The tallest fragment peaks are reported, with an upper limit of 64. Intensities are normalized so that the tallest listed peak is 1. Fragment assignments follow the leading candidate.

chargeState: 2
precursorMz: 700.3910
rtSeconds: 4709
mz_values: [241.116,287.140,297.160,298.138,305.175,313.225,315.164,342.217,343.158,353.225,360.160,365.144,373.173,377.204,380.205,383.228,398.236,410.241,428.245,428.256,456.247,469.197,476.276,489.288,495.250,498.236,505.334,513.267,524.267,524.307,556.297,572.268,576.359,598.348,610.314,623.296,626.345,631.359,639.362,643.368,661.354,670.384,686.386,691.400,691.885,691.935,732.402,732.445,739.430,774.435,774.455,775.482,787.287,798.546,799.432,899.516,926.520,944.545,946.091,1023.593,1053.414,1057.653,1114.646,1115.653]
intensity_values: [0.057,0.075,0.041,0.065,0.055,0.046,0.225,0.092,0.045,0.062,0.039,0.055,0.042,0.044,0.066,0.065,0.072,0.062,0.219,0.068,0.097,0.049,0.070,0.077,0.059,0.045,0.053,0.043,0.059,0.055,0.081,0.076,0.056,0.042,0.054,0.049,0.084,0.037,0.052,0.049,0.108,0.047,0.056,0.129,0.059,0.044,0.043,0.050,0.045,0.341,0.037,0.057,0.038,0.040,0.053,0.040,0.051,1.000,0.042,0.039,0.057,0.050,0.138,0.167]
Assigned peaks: 377.20: y3; 476.28: y4; 661.35: y6; 774.44: y7; 944.55: y9; 1114.65: y11; 343.16: b4; 456.25: b5; 513.27: b6; 626.35: b7; 739.43: b8; 1023.59: b11; 926.52: y9-H2O; 495.25: b6-H2O; 691.40: precursor-H2O 2+; 691.89: precursor-NH3 2+; 1115.65: y11 iso1
Candidates:
- N(+0.98)GLGIGILNAVTEK (prob. 0.95)
Theoretical neutral mass: 1398.7718 Da | Mass error: -3.1 ppm | Intensity explained: 47% | Cleavages seen: 8 of 13 | Source protein: Uncharacterized protein (Fjoh_1765, A5FJ27) | Residues: 357-370 | Organism: Flavobacterium johnsoniae | Neutral mass: 1398.767 Da | Order taken from the database: N1-L3, N9-A10, T12-K14

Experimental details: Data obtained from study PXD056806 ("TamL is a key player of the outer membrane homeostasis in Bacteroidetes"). Species: Flavobacterium johnsoniae. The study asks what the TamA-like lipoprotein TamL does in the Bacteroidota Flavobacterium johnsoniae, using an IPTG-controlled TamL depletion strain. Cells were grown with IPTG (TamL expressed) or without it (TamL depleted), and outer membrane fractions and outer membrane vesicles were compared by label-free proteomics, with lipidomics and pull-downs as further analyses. Conditions of this sample: medium: CYE medium. The proteins were cleaved with trypsin. Acquired on timsTOF Pro.